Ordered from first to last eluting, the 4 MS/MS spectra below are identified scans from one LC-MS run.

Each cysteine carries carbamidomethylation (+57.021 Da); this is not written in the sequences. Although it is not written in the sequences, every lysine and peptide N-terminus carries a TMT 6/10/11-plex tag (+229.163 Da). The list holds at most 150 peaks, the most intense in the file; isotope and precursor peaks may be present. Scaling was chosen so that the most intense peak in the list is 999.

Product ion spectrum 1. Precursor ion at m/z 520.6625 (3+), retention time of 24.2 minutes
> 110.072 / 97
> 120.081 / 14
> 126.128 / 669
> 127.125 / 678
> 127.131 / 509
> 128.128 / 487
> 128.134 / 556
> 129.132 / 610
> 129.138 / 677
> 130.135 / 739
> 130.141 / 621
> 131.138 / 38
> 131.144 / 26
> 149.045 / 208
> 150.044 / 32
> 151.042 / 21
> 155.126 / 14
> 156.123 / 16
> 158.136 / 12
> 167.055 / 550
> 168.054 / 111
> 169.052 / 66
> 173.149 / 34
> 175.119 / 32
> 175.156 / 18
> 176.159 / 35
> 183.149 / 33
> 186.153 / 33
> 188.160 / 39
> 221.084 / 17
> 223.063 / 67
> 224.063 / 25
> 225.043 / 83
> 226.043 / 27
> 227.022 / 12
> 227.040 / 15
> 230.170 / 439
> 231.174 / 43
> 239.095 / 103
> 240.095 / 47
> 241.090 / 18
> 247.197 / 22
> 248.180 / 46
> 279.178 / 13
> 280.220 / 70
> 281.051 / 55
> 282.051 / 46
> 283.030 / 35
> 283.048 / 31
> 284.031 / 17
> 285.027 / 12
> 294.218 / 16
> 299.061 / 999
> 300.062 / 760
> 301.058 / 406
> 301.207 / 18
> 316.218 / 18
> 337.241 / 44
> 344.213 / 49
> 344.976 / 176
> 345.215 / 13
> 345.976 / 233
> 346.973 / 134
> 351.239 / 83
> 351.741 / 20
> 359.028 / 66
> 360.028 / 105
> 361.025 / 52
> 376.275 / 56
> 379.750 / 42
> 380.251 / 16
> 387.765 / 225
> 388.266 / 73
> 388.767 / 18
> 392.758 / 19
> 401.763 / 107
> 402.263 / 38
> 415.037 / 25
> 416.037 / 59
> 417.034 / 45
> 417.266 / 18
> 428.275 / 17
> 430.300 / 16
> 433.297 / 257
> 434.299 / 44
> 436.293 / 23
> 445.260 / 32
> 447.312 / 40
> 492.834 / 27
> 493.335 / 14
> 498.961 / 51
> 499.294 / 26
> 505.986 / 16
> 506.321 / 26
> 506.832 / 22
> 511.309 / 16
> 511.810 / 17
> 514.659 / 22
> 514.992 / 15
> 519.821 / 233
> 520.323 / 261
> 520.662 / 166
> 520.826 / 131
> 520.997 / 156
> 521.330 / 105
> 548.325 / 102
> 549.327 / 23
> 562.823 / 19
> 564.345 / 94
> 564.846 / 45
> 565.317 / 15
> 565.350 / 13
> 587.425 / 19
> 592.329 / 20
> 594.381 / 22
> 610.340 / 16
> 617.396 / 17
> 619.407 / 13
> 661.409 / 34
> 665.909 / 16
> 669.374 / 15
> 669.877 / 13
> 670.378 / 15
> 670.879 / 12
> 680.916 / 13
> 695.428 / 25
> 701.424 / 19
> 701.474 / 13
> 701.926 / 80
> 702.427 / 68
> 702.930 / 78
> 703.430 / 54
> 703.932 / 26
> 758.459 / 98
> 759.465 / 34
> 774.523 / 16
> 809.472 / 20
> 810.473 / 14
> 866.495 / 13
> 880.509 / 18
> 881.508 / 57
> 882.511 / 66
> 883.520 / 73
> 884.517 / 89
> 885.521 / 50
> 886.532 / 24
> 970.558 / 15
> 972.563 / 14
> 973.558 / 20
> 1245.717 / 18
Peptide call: KNTPIDGK
How sure: highly likely, 90%
Alternatives: nothing close
Formula: C61[13C]12H125N14[15N]3O19
Bond coverage: 7 of 7
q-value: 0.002
Annotated peaks: [(126.128, "reporter ion"), (127.125, "reporter ion"), (127.131, "reporter ion"), (128.128, "reporter ion"), (128.134, "reporter ion"), (129.132, "reporter ion"), (129.138, "reporter ion"), (130.135, "reporter ion"), (130.141, "reporter ion"), (131.138, "reporter ion"), (131.144, "reporter ion"), (230.170, "tag ion"), (231.174, "tag ion+i"), (294.218, "b1^2"), (351.239, "b2^2"), (351.741, "b2^2+i"), (376.275, "y1"), (392.758, "b3-H2O^2"), (401.763, "b3^2"), (402.263, "b3^2+i"), (433.297, "y2"), (434.299, "y2+i"), (506.832, "b5^2"), (514.659, "precursor-H2O^3"), (514.992, "precursor-H2O^3+i"), (520.662, "precursor^3"), (520.997, "precursor^3+i"), (521.330, "precursor^3+2i"), (548.325, "y3"), (549.327, "y3+i"), (564.345, "b6^2"), (564.846, "b6^2+i"), (565.350, "b6^2+2i"), (587.425, "b1"), (661.409, "y4"), (701.474, "b2"), (758.459, "y5"), (759.465, "y5+i"), (774.523, "a3"), (973.558, "y7")]

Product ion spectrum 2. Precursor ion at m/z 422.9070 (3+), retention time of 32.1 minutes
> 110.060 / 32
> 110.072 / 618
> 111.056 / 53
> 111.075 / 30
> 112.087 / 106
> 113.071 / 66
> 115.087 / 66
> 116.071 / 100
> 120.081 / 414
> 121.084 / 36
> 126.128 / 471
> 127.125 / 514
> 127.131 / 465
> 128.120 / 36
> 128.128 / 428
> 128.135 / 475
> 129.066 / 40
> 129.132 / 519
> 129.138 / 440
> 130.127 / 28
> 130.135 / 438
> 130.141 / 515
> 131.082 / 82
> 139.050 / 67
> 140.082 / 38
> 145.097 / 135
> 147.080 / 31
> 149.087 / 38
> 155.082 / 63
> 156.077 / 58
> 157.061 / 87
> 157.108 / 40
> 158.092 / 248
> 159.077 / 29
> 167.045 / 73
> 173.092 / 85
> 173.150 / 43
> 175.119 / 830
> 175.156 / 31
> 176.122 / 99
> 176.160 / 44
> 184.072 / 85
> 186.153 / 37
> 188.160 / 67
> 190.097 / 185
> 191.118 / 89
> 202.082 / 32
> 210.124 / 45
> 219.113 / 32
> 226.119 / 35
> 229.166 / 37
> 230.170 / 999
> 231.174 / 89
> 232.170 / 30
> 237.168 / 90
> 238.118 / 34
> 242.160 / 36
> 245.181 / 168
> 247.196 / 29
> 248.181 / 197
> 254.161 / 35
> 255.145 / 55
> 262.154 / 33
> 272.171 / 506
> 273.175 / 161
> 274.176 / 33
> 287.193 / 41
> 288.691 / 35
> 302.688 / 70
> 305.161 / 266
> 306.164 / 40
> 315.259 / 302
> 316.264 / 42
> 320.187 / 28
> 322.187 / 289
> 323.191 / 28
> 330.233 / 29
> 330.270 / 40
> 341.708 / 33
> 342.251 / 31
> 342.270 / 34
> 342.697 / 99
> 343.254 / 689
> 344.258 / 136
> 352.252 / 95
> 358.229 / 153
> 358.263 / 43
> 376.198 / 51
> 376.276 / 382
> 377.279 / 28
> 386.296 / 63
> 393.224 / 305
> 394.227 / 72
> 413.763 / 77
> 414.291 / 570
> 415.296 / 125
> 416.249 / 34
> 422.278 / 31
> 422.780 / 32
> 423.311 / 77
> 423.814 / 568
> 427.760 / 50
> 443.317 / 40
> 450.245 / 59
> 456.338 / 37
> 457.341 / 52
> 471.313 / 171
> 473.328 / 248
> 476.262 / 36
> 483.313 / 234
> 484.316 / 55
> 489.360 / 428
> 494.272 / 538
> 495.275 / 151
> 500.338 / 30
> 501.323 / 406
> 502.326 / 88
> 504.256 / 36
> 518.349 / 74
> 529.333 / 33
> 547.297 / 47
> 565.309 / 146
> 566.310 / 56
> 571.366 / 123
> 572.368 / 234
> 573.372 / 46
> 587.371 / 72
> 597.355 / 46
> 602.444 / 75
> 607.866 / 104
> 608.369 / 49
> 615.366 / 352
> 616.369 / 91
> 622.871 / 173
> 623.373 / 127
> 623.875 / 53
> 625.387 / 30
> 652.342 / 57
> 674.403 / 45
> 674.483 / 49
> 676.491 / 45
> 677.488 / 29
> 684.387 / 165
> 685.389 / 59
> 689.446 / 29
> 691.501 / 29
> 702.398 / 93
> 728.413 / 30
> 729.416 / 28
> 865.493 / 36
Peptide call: IASNSATAFR
How sure: almost certain, 99%
Alternatives: nothing close
Formula: C52[13C]4H92N15[15N]O17
Bond coverage: 9 of 9
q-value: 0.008
Annotated peaks: [(112.087, "immonium R-NH3"), (120.081, "immonium F"), (121.084, "immonium F+i"), (126.128, "reporter ion"), (127.125, "reporter ion"), (127.131, "reporter ion"), (128.128, "reporter ion"), (128.135, "reporter ion"), (129.132, "reporter ion"), (129.138, "reporter ion"), (130.135, "reporter ion"), (130.141, "reporter ion"), (131.082, "int. AS-CO"), (145.097, "int. AT-CO"), (155.082, "int. AT-H2O"), (157.108, "y1-H2O"), (158.092, "y1-NH3"), (159.077, "int. AS"), (173.092, "int. AT"), (175.119, "y1"), (176.122, "y1+i"), (184.072, "int. SN-H2O"), (191.118, "int. AF-CO"), (202.082, "int. SN"), (219.113, "int. AF"), (230.170, "tag ion"), (231.174, "tag ion+i"), (305.161, "y2-NH3"), (306.164, "y2-NH3+i"), (315.259, "a1"), (316.264, "a1+i"), (322.187, "y2"), (323.191, "y2+i"), (343.254, "b1"), (344.258, "b1+i"), (376.198, "y3-NH3"), (386.296, "a2"), (393.224, "y3"), (394.227, "y3+i"), (414.291, "b2"), (415.296, "b2+i"), (473.328, "a3"), (476.262, "y4-H2O"), (483.313, "b3-H2O"), (484.316, "b3-H2O+i"), (494.272, "y4"), (495.275, "y4+i"), (501.323, "b3"), (502.326, "b3+i"), (547.297, "y5-H2O"), (565.309, "y5"), (566.310, "y5+i"), (587.371, "a4"), (597.355, "b4-H2O"), (615.366, "b4"), (616.369, "b4+i"), (652.342, "y6"), (674.403, "a5"), (684.387, "b5-H2O"), (685.389, "b5-H2O+i"), (702.398, "b5")]

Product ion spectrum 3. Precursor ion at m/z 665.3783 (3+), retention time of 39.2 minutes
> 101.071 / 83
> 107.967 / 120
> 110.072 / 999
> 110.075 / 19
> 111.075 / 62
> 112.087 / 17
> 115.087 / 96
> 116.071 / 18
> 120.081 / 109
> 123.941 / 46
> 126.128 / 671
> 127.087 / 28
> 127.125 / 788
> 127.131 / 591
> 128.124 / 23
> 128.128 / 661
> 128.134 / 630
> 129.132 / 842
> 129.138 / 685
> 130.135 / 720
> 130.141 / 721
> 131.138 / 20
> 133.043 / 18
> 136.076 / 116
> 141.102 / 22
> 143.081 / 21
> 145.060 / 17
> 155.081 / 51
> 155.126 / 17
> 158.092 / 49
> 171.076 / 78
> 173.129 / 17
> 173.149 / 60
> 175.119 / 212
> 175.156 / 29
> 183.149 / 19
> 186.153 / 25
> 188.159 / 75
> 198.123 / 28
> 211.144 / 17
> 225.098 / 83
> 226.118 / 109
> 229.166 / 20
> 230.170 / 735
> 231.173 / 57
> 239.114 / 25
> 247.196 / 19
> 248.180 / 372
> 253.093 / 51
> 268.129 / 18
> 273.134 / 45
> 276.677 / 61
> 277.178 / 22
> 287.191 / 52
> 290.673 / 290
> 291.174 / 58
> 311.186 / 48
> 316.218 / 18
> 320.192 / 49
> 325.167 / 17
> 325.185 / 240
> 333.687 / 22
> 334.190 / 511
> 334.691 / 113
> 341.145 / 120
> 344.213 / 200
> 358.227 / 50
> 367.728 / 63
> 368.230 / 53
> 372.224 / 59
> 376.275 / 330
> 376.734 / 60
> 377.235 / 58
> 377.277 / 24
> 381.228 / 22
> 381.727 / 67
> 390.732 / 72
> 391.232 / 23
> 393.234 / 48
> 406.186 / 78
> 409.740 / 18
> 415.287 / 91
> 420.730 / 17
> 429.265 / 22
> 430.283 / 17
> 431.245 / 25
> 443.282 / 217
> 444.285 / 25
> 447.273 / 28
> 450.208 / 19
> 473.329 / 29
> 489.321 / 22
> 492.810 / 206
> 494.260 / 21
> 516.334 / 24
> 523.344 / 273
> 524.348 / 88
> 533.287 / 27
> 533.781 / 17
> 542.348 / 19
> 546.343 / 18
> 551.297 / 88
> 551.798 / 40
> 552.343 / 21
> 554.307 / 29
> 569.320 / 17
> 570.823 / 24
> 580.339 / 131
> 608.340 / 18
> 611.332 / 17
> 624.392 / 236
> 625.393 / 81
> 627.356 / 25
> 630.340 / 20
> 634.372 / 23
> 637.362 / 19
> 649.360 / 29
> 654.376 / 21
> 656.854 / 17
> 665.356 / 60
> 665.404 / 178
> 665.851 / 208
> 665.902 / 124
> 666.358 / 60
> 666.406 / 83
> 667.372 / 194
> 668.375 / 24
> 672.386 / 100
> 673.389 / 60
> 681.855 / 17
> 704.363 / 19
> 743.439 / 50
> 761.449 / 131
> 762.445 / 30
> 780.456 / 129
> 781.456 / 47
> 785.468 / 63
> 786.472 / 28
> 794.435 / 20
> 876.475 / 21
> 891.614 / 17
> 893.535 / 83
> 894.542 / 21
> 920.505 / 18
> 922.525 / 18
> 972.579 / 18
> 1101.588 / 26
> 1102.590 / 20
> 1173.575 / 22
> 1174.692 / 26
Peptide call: NVHSILPQDHTFK
How sure: almost certain, 99%
Alternatives: nothing close
Formula: C85[13C]8H146N22[15N]2O24
Bond coverage: 11 of 12
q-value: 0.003
Annotated peaks: [(101.071, "immonium Q"), (110.072, "immonium H"), (111.075, "immonium H+i"), (120.081, "immonium F"), (126.128, "reporter ion"), (127.125, "reporter ion"), (127.131, "reporter ion"), (128.124, "reporter ion"), (128.128, "reporter ion"), (128.134, "reporter ion"), (129.132, "reporter ion"), (129.138, "reporter ion"), (130.135, "reporter ion"), (130.141, "reporter ion"), (131.138, "reporter ion"), (183.149, "int. LP-CO"), (198.123, "int. PQ-CO"), (211.144, "int. LP"), (225.098, "int. HS"), (226.118, "int. PQ"), (230.170, "tag ion"), (231.173, "tag ion+i"), (239.114, "int. HT"), (253.093, "int. DH"), (290.673, "b3^2"), (291.174, "b3^2+i"), (316.218, "a1"), (325.185, "b4-H2O^2"), (334.190, "b4^2"), (334.691, "b4^2+i"), (341.145, "int. PQD"), (344.213, "b1"), (372.224, "y4-H2O^2"), (376.275, "y1"), (377.277, "y1+i"), (381.228, "y4^2"), (381.727, "b5-H2O^2"), (390.732, "b5^2"), (391.232, "b5^2+i"), (415.287, "a2"), (443.282, "b2"), (444.285, "b2+i"), (447.273, "b6^2"), (494.260, "y6-NH3^2"), (523.344, "y2"), (524.348, "y2+i"), (551.297, "y7^2"), (551.798, "y7^2+i"), (552.343, "a3"), (580.339, "b3"), (608.340, "b9-H2O^2"), (624.392, "y3"), (625.393, "y3+i"), (649.360, "b4-H2O"), (667.372, "b4"), (668.375, "b4+i"), (743.439, "y4-H2O"), (761.449, "y4"), (780.456, "b5"), (781.456, "b5+i"), (876.475, "y5"), (893.535, "b6"), (894.542, "b6+i"), (972.579, "b7-H2O"), (1101.588, "y7"), (1102.590, "y7+i")]

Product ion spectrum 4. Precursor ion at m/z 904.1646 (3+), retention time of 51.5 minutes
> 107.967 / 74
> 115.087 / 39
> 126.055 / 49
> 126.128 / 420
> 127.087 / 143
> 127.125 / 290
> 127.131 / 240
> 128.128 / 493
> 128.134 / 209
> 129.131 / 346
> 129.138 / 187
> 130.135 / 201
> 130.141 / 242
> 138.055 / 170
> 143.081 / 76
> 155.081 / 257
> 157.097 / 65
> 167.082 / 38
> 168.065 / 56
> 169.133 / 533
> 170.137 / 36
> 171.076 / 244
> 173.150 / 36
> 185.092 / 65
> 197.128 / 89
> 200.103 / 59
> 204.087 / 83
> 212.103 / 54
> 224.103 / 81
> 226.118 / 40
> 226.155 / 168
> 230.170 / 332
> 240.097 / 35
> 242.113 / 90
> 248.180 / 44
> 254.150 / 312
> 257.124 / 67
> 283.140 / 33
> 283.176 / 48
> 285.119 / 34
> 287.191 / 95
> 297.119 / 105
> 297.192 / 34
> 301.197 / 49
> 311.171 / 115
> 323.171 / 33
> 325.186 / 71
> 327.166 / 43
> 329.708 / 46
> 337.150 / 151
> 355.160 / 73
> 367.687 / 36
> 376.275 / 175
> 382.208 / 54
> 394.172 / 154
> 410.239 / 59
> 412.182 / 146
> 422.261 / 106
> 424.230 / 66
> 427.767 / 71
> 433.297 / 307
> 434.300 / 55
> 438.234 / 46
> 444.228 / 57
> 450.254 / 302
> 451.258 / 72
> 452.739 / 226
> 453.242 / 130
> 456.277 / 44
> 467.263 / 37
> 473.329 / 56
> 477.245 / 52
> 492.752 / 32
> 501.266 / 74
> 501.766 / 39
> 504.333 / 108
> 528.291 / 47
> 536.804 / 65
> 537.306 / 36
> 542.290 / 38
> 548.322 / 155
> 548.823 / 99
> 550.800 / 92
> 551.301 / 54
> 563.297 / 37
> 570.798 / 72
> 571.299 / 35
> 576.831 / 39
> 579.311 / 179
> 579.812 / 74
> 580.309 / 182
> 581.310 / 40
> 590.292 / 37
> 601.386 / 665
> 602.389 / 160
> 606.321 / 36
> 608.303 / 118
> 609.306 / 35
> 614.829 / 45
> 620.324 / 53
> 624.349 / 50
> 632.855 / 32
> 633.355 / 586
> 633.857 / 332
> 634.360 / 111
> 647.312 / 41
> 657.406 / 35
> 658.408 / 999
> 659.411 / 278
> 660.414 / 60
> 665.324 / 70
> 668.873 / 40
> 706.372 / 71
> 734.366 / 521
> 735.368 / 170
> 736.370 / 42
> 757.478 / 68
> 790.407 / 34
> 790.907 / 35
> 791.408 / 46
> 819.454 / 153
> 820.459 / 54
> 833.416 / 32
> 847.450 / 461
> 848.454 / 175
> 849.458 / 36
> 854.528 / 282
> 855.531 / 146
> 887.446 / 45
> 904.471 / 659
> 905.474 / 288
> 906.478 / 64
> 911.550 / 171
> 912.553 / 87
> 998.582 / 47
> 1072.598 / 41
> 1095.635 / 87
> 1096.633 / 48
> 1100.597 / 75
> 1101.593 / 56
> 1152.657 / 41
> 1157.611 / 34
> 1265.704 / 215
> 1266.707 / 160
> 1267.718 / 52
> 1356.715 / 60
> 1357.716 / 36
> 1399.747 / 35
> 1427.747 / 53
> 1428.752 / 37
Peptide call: GYPGNIGPVGAAGAPGPHGPVGPAGK
How sure: highly likely, 90%
Alternatives: nothing close
Formula: C117[13C]8H194N32[15N]2O33
Bond coverage: 10 of 25
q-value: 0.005
Annotated peaks: [(126.128, "reporter ion"), (127.125, "reporter ion"), (127.131, "reporter ion"), (128.128, "reporter ion"), (128.134, "reporter ion"), (129.131, "reporter ion"), (129.138, "reporter ion"), (130.135, "reporter ion"), (130.141, "reporter ion"), (200.103, "int. GAA"), (226.118, "int. GAP"), (230.170, "tag ion"), (254.150, "int. GPV"), (257.124, "int. GAAG"), (283.140, "int. GAPG"), (287.191, "b1"), (301.197, "y4^2"), (311.171, "int. GPVG"), (323.171, "int. APGP"), (325.186, "int. PVGA"), (329.708, "y5^2"), (376.275, "y1"), (382.208, "int. PGNI"), (422.261, "a2"), (427.767, "y7^2"), (433.297, "y2"), (434.300, "y2+i"), (450.254, "b2"), (451.258, "b2+i"), (453.242, "int. PVGAAG"), (456.277, "y8^2"), (504.333, "y3"), (601.386, "y4"), (602.389, "y4+i"), (658.408, "y5"), (659.411, "y5+i"), (660.414, "y5+2i"), (757.478, "y6"), (854.528, "y7"), (855.531, "y7+i"), (911.550, "y8"), (912.553, "y8+i")]

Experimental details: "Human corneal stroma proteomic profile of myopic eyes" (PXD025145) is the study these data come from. The biological material was derived from Homo sapiens. Sample conditions: run type: fraction series; material: corneal stroma tissue (surgical lenticule); clinical group: myopia; tmt channels: low myopia (3 pools) and high myopia (3 pools); fraction: fraction 11. Protease used: trypsin. Setup: Q Exactive, HCD.